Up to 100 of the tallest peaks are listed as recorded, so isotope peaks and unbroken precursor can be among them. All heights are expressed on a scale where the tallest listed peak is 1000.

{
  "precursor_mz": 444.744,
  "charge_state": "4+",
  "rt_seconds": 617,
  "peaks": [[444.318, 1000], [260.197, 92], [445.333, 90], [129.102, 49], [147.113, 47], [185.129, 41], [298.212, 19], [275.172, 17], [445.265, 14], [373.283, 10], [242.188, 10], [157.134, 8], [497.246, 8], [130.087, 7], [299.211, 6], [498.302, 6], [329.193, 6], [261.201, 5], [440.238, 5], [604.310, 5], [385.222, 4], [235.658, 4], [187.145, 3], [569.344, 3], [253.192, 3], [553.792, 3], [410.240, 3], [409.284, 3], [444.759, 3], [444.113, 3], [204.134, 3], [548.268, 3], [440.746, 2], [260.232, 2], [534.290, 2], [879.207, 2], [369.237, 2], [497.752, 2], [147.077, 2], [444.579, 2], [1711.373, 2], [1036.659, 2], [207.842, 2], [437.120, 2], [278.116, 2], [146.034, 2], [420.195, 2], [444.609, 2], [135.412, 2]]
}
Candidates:
#1 LRDIATIDESKKSDGK	99%
Modified residues: none
Intensity explained: 10%
Protein match: Methanogenesis marker protein 17 (MMP0656, Q6LZH2)
Precursor neutral mass: 1774.947 Da
Fragment ions: 129.102 y1-H2O, 147.113 y1, 497.246 y9(2+), 130.087 y1-NH3, 498.302 b4, 440.238 prec-H2O(4+), 604.310 y11(2+), 385.222 b3, 569.344 b5, 553.792 y10(2+), 204.134 y2, 440.746 b8-H2O(2+), 534.290 y5, 497.752 y9(2+) isotope

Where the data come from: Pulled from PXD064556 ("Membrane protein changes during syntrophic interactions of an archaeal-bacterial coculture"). The study covers Nitratidesulfovibrio vulgaris str. Hildenborough and Methanococcus maripaludis S2. Sample conditions: treatment: monoculture; material: whole cells; medium: CCMA medium, anaerobic, 37 °C; time: stationary phase. The protein sample was treated with trypsin for digestion. Spectra from Orbitrap Exploris 480, fragmentation method HCD.